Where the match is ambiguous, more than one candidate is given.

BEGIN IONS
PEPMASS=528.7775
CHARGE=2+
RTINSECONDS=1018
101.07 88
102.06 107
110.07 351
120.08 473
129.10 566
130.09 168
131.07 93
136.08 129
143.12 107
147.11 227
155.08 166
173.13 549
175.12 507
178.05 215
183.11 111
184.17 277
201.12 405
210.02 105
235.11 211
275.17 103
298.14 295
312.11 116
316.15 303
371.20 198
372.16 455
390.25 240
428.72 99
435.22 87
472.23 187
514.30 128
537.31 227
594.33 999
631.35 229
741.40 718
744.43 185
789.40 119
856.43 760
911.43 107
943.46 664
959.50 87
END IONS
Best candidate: LSDFGFSKR
Reliability: firm, 99%
Modified residues: none; Mass error: +0.4 ppm; Share of listed intensity explained: 62%; Backbone bonds with an ion: 7 of 8; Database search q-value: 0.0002; Residues whose order the peaks leave open: S7-K8
Assigned peaks: imm(F) (120.08), a2 (173.13), y1 (175.12), b2-H2O (183.11), b2 (201.12), internal FS (235.11), b3-H2O (298.14), b3 (316.15), y6^2 (371.20), y3 (390.25), y7^2 (428.72), y8^2 (472.23), y4 (537.31), y5 (594.33), y6 (741.40), y7 (856.43), y8 (943.46)

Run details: The sample was sourced from Mus musculus. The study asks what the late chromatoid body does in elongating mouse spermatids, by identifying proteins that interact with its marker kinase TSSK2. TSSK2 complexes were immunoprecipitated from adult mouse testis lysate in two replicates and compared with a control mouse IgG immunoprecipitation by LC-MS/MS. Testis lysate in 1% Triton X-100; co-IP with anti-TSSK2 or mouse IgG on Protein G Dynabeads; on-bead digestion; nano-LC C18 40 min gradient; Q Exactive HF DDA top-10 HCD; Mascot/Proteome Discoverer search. The sample: strain: C57BL/6; material: testis lysate; treatment: anti-TSSK2 immunoprecipitation; extract: co-immunoprecipitation on Protein G beads. The sample was digested using trypsin. The peptide ions were fragmented by HCD; the mass spectrometer was Q Exactive HF.